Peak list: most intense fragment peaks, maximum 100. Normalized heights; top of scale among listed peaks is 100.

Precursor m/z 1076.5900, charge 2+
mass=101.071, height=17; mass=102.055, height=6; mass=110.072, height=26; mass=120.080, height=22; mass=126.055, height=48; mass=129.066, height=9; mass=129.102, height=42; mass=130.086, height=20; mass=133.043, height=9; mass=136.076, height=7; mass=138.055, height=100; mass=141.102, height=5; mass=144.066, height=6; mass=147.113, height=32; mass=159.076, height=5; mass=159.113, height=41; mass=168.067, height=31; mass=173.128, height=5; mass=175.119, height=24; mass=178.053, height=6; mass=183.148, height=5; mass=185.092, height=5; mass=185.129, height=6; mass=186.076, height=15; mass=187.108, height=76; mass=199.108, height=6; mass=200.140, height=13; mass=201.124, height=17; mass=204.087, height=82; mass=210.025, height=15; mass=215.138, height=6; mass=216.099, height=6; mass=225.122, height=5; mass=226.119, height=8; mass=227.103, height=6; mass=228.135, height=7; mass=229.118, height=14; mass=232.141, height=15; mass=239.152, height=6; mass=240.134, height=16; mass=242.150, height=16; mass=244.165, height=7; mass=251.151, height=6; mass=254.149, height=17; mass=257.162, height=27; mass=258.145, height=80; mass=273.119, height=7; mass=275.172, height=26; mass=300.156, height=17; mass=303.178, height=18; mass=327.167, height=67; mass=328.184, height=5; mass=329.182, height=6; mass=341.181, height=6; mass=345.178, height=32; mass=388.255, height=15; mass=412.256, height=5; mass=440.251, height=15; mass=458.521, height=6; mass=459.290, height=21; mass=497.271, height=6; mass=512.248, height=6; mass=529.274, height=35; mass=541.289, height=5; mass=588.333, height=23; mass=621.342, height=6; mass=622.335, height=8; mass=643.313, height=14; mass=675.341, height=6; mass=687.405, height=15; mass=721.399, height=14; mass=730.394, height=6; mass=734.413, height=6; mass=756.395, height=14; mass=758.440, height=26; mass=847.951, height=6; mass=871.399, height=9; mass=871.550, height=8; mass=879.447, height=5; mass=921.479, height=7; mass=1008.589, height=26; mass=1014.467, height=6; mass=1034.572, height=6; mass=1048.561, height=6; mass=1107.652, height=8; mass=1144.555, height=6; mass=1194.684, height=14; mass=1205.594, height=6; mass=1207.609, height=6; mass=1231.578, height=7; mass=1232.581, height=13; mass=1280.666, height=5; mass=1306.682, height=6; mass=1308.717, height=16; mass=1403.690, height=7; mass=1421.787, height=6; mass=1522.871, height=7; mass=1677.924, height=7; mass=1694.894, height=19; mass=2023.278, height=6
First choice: SVASIGN[Deamidated]TLNSVHLAVEALQK
Conf.: moderate, 75%
Close rivals: SVASIGNTLNSVHLAVEALQK via the M+1 peak (very low, 25%)
Source protein: EF-hand calcium-binding domain-containing protein 14 (EFCAB14, O75071)
Protein positions: 194-214
Observed mass: 2151.165 Da
Labelled peaks for the first candidate:
y1	147.113
y2	275.172
y3	388.255
y4	459.290
y5	588.333
y6	687.405
y7	758.440
y9	1008.589
y10	1107.652
y11	1194.684
y12	1308.717
y13	1421.787
y14	1522.871
y16	1694.894
y16++	847.951
b2	187.108
b3	258.145
b4	345.178
y1-H2O	129.102
y1-NH3	130.086
y2-H2O	257.162
b3-H2O	240.134
b4-H2O	327.167
b5-H2O	440.251
b6-H2O	497.271
a2	159.113
internal-AVE	300.156
internal-TLN	329.182
imm(Q)	101.071
imm(E)	102.055
imm(H)	110.072

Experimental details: The sample is from Homo sapiens. Experimental condition: material: ejaculated spermatozoa. The protease used was trypsin. The method of fragmentation was HCD.